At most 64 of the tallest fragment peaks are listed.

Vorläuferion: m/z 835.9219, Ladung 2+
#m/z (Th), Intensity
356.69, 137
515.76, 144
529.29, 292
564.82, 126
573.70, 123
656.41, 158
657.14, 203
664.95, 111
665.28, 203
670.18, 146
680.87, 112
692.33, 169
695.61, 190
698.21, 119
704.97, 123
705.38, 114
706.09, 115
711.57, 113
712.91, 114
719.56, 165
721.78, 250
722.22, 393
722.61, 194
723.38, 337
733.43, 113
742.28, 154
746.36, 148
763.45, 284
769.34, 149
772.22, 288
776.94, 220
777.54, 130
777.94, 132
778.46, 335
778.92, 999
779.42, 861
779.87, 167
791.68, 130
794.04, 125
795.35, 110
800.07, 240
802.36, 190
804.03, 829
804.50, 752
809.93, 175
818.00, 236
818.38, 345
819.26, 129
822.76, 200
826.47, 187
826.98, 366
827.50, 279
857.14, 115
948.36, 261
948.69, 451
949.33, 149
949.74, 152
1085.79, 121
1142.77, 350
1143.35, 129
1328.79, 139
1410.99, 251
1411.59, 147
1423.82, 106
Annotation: b5 at 529.29, y12++ at 664.95, b7-H2O at 705.38, y13++ at 722.22, b8-H2O at 802.36, precursor-H2O++ at 826.98, y8 at 948.69, y9 at 1085.79, y10 at 1142.77, y12 at 1328.79
Assignment: VKDADGHPC(cam)FALVNK
Match confidence: confident
PTMs: carbamidomethylation on C9; Elemental formula: C73H115N21O22S; Calculated monoisotopic mass: 1669.8246 Da; Precursor error: +2.8 ppm; Bond coverage: 5 of 14; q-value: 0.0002

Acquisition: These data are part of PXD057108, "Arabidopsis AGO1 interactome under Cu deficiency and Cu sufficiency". The biological material was derived from Arabidopsis thaliana. The sample: strain: Col-0; material: seedlings; time: 12 days growth; extract: Strep-Tactin affinity purification of TST-AGO1 complexes. Proteins were cut into peptides with trypsin. MS instrument: Orbitrap Fusion | fragmentation: CID. Expect fragment mass errors of up to 0.5 m/z.